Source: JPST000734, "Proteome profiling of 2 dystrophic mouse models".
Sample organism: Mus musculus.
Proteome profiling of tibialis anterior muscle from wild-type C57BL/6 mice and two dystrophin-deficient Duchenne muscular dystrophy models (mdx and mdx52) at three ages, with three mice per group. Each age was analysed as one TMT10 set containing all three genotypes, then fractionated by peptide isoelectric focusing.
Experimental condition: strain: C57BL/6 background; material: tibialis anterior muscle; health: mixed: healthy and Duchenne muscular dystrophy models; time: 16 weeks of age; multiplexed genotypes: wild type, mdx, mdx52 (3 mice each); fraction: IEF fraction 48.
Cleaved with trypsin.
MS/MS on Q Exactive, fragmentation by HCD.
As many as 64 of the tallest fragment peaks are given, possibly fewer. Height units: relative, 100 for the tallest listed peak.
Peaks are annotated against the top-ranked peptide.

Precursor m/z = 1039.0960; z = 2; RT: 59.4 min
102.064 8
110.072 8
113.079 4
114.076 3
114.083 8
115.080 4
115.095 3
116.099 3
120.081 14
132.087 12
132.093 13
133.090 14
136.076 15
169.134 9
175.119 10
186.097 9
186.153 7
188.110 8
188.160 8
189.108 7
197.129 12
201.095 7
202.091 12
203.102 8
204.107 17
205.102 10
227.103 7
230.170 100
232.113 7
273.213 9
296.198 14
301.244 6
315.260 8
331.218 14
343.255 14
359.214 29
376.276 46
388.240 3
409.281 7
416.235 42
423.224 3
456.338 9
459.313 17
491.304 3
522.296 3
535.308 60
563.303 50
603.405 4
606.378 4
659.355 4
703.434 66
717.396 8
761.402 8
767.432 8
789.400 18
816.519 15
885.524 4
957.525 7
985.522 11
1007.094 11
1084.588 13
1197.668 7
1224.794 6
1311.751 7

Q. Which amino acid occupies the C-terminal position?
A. Lysine [K].

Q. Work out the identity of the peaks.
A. {"imm(F)": 120.081, "intact tag": 230.170, "internal PVV": 296.198, "a1": 331.218, "b1": 359.214, "y1": 376.276, "a2": 388.240, "internal PVVI": 409.281, "b2": 416.235, "internal PEPV": 423.224, "y2-CH4SO": 459.313, "internal PEPVV": 522.296, "a3": 535.308, "b3": 563.303, "y3-CH4SO": 606.378, "y4-CH4SO": 703.434, "a5": 761.402, "y4": 767.432, "b5": 789.400, "y5-CH4SO": 816.519, "a7": 957.525, "b7": 985.522, "precursor-CH4SO 2+": 1007.094, "b8": 1084.588, "b9": 1197.668, "y9-CH4SO": 1224.794}

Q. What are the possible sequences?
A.
  [TMT6plex]-EGFPEPVVILPFM[Oxidation]K[TMT6plex], probability 0.99

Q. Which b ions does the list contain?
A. b1, b2, b3, b5, b7, b8 and b9.